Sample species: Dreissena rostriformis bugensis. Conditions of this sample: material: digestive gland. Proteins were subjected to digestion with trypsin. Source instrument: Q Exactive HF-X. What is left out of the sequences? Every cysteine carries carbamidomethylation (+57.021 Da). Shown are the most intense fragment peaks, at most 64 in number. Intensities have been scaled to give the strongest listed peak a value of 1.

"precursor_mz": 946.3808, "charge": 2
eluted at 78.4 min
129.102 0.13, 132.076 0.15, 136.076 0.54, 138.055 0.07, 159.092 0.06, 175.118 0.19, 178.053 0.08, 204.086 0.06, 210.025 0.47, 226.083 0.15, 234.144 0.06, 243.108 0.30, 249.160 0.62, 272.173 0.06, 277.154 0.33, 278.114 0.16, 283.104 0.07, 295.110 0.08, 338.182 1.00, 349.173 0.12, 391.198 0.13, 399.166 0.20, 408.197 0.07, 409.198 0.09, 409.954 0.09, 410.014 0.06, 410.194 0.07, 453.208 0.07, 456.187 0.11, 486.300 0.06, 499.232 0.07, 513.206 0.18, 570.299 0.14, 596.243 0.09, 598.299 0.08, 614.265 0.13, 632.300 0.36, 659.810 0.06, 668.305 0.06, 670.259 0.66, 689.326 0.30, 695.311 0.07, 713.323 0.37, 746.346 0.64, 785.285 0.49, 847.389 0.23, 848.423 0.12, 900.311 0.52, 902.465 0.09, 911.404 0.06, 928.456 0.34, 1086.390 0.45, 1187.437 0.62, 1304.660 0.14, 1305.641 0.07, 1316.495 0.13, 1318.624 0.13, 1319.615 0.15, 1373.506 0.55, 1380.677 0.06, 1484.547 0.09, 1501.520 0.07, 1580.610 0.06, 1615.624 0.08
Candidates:
- LYNQGETWDDGCDYR | 0.99
Modifications: only the fixed ones
Molecular formula: C80H110N22O30S
Calculated mass: 1890.7479 Da
Mass error: -0.4 ppm
Matched intensity: 53%
Cleavages seen: 12 of 14
Source protein: Uncharacterized protein (DPMN_171461, A0A9D4IFL1)
Residues: 3747-3761
Stretches of unproven order: L1-Y2, G11-C12
What each peak is: y2 (338.182); y5 (670.259); y9 (1187.437); a2 (249.160); y11 (1373.506); imm Y (136.076); y7 (900.311); y6 (785.285); y8 (1086.390); b2 (277.154); internal NQ (243.108); y1 (175.118); internal YN (278.114); y10 (1316.495); b3 (391.198); y12-NH3 (1484.547); y13 (1615.624); y3 (453.208); imm W (159.092)